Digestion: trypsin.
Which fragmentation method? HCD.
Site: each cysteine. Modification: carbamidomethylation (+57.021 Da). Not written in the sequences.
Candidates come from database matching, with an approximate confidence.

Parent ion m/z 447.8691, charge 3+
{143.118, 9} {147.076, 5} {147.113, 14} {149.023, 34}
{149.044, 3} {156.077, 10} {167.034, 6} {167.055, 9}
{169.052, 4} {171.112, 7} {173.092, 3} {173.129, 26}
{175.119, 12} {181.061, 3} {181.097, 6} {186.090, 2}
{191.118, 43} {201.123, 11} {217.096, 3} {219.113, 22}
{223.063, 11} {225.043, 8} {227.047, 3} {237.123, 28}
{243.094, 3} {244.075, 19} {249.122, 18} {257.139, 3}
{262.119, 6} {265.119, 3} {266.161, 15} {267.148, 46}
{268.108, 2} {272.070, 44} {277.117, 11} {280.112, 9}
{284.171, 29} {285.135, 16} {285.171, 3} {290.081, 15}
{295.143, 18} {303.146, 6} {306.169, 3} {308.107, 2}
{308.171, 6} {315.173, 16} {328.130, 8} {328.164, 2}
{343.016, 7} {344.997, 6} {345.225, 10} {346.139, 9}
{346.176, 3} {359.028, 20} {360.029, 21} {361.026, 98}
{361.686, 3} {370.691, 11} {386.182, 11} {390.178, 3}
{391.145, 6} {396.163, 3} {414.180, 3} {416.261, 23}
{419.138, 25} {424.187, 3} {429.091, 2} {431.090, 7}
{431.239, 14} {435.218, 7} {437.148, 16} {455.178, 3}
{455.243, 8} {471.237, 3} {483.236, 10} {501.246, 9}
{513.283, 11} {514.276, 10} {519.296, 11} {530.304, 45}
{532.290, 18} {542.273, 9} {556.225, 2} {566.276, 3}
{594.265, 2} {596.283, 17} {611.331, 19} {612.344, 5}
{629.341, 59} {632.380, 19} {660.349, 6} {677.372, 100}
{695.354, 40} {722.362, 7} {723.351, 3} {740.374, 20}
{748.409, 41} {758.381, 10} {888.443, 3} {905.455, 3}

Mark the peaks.
147.11 is y1; 266.16 is y2-H2O; 267.15 is y2-NH3; 272.07 is b2-H2O; 284.17 is y2; 290.08 is b2; 306.17 is y5-H2O^2; 315.17 is y5^2; 328.16 is internal-PTF-H2O; 346.18 is internal-PTF; 370.69 is y6-H2O^2; 386.18 is internal-TFH; 419.14 is b3-H2O; 424.19 is internal-FFE; 431.24 is y3; 437.15 is b3; 455.18 is internal-CFF; 483.24 is internal-PTFH; 514.28 is y4-H2O; 532.29 is y4; 611.33 is y5-H2O; 629.34 is y5; 740.37 is y6-H2O; 758.38 is y6; 905.46 is y7

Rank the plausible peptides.
ECFFEPTFHK
Confidence: 0.99

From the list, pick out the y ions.
y1, y2, y3, y4, y5, y6 and y7.

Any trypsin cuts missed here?
Zero.

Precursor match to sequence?
Taking 447.8693 as the calculated m/z, the error equals -0.4 ppm.